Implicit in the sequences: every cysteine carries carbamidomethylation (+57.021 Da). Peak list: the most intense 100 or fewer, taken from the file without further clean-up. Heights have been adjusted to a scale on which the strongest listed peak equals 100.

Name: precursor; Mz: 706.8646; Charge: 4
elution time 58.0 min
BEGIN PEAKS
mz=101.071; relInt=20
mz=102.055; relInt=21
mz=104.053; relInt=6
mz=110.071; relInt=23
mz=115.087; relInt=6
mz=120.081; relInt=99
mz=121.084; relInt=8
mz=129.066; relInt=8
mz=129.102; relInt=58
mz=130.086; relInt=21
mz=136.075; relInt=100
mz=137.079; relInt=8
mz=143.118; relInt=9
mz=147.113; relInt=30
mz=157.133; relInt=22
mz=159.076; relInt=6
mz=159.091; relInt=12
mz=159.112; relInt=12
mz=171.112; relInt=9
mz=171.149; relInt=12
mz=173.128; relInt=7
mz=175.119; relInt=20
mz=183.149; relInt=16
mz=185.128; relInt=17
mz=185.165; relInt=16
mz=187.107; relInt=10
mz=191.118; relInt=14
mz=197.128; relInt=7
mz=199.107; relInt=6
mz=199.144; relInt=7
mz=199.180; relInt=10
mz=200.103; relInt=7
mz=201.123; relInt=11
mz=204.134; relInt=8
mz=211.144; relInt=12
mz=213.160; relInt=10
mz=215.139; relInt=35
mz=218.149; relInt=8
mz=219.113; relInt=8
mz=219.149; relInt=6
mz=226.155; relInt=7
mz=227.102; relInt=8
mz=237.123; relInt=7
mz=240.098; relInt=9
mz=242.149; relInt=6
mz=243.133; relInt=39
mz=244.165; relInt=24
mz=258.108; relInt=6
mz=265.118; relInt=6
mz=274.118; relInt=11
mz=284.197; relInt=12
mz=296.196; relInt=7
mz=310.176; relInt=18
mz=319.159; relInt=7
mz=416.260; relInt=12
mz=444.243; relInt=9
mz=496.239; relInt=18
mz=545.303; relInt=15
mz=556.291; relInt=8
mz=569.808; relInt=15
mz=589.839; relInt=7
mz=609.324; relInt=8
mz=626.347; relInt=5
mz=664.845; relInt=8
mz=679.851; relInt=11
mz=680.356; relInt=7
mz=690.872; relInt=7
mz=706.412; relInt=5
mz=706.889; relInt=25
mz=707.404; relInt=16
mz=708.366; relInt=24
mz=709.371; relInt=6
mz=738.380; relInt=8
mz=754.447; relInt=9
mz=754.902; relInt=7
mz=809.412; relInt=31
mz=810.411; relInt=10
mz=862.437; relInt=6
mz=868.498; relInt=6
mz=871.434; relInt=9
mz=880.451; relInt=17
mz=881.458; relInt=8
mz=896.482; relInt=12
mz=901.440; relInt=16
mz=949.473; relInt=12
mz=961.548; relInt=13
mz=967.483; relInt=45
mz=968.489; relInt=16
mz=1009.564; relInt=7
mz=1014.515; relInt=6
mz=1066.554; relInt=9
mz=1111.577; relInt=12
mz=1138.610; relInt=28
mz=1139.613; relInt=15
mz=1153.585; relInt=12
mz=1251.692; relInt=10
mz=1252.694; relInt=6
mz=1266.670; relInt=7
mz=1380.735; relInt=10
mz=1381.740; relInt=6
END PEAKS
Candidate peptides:
- LELELRPTGEIEQYSVSATYELQR [99%]
Modifications: none; Calculated monoisotopic mass: 2823.4291 Da; Precursor mass error: +0.1 ppm; Protein match: Apolipoprotein B-100 (APOB, P04114); Organism: Homo sapiens; Observed mass: 2823.429 Da
Annotated peaks: Q immonium = 101.071; E immonium = 102.055; Y immonium = 136.075; Y immonium 13C = 137.079; y1 = 175.119; a2 = 215.139; b2 = 243.133; y3 = 416.260; y4 = 545.303; b10++ = 569.808; b11++ = 626.347; b12++ = 690.872; b6 = 754.447; b13++ = 754.902; y6 = 809.412; y6 13C = 810.411; y7-H2O = 862.437; b15-NH3++ = 871.434; y7 = 880.451; y7 13C = 881.458; y8-H2O = 949.473; y8 = 967.483; y8 13C = 968.489; b9 = 1009.564; y9 = 1066.554; b10 = 1138.610; b10 13C = 1139.613; y10 = 1153.585; b11 = 1251.692; b11 13C = 1252.694; b12 = 1380.735; b12 13C = 1381.740

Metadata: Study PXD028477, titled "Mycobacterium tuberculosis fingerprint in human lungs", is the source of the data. The study's record names Homo sapiens and Mycobacterium tuberculosis H37Rv. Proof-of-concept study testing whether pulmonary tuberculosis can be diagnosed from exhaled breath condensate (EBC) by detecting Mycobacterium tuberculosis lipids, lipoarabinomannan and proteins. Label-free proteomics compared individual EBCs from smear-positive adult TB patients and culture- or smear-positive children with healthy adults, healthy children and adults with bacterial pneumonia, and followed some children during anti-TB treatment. EBC lyophilised; 35 µg protein in 5% SDS, TCEP/chloroacetamide, S-Trap trypsin digestion; nanoLC C18 50 cm, 60 min gradient, Q Exactive HF-X DDA top12 HCD; Mascot search against human and M. tuberculosis H37Rv. The peptides result from digestion with trypsin. The peptides were measured on Q Exactive HF-X.